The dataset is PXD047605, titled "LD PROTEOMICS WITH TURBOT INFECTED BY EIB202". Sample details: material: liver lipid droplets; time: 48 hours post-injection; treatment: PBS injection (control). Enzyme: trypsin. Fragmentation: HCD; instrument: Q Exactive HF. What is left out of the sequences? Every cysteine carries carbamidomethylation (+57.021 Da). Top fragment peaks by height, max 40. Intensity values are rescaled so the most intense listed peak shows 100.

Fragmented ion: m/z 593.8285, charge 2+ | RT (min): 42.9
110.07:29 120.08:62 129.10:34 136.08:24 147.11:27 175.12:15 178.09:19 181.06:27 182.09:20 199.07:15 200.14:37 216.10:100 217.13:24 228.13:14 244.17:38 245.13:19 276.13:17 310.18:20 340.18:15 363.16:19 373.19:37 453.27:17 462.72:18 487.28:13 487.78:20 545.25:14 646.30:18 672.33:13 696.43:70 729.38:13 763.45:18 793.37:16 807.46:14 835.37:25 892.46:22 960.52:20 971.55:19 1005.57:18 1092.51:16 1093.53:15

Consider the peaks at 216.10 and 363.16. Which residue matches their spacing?
A residue mass of 147.07, that of phenylalanine (F), matches the observed gap of 147.06.

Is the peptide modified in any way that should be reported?
None.

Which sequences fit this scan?
TNFQPLEIPK (confidence 99%)

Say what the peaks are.
120.08,Imm-F
129.10,y1-H2O
147.11,y1
199.07,b2-NH3
216.10,b2
244.17,y2
340.18,internal PLE
363.16,b3
373.19,internal FQP
453.27,internal PLEI
696.43,y6
807.46,y7-NH3
971.55,y8

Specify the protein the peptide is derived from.
Alpha-type protein kinase domain-containing protein (F2P81_009537, A0A6A4SZ06), residues 1077 to 1086 (other genes whose proteins hold it: 1).

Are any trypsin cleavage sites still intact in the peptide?
None.

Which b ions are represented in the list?
b2 and b3.